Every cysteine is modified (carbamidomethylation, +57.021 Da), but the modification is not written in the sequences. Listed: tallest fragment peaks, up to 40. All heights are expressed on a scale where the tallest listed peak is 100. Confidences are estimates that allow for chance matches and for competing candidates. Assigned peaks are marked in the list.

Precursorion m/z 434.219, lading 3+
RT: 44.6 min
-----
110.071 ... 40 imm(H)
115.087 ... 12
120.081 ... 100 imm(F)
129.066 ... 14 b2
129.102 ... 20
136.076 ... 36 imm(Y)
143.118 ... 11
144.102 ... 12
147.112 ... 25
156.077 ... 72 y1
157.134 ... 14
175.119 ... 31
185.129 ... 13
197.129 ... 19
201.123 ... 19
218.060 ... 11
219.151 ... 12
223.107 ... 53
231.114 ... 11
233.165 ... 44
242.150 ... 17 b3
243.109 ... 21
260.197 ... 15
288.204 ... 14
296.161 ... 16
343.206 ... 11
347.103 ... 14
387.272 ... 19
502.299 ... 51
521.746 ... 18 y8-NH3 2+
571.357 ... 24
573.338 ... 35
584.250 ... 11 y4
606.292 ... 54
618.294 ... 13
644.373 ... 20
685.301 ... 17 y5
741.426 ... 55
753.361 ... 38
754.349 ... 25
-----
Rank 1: GAIQFVTHYQH 0.98
Calculated mass: 1299.6360 Da; Matched intensity: 31%; Bond coverage: 5 of 10; From protein: Protein transport protein Sec23B (SEC23B, Q15437); Position in protein: 479-489; Species: Homo sapiens; Observed mass: 1299.635 Da; Cleavage: one end was not made by the enzyme

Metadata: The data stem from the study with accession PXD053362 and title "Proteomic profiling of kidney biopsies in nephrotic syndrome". Organism(s): Homo sapiens. Recorded for this sample: material: laser-microdissected kidney biopsy tissue (FFPE); clinical group: idiopathic nephrotic syndrome. The protein sample was treated with trypsin for digestion. Spectra were acquired by HCD fragmentation; the instrument was Orbitrap Exploris 480.